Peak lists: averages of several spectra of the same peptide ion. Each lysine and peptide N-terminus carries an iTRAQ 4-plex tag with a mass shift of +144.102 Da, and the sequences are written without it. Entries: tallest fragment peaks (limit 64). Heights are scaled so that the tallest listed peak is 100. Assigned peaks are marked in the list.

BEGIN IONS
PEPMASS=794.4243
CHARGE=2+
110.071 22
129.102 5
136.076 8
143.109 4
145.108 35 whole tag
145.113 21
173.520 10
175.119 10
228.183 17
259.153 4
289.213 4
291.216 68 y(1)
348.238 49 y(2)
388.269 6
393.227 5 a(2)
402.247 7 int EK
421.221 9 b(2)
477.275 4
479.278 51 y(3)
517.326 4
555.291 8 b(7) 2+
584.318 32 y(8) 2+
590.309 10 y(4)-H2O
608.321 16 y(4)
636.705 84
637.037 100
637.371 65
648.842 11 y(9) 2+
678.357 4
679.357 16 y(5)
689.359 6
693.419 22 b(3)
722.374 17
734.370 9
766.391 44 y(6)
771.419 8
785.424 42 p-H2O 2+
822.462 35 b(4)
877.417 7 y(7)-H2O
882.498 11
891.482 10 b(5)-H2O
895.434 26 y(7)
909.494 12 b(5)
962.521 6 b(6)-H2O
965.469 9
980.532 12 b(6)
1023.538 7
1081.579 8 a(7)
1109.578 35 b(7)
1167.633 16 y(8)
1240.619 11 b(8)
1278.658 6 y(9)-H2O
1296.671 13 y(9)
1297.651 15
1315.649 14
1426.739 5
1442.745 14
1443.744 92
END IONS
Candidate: FEKESAEMGK, very strong
Modifications: only the fixed ones; Calculated mass: 1586.8340 Da; Intensity explained: 52%; Order taken from the database: none

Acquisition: Species of origin: Plasmodium falciparum. The data were collected using HCD fragmentation.